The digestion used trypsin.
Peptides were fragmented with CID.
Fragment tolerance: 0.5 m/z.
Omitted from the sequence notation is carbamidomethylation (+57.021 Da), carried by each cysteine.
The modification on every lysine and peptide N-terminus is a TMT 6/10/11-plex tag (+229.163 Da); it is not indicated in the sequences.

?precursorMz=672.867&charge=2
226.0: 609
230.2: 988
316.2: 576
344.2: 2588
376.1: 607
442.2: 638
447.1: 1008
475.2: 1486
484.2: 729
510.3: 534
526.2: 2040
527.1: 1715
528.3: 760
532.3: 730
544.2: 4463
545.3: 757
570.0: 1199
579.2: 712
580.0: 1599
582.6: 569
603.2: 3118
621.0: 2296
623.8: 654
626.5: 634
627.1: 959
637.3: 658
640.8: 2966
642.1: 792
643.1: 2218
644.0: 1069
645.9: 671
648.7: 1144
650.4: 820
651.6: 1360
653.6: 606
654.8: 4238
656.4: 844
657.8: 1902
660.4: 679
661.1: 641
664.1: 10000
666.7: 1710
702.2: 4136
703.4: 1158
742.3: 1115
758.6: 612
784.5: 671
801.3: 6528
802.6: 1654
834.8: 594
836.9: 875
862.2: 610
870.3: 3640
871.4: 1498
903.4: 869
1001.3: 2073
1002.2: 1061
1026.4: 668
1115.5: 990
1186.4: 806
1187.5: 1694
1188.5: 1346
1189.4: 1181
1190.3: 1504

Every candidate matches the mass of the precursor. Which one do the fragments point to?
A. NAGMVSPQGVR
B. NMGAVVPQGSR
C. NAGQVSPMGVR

B fits best. The counts of b and y ions that match are 6 for A, 13 for B and 3 for C.

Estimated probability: 99%
Peak annotations:
prec-H2O++	664.1
b6+	801.3
y5+	544.2
b5+	702.2
y9+	870.3
b4+	603.2
b1+	344.2
y6+	643.1
y10+	1001.3
y5-H2O+	526.2
y9+ 13C	871.4
b2+	475.2
b5+ 13C	703.4
y7+	742.3
y6+ 13C	644.0
y10+ 13C	1002.2
y4+ or a2+	447.1
y5+ 13C	545.3
b3+	532.3
b6-NH3+	784.5
b8+	1026.4
a1+	316.2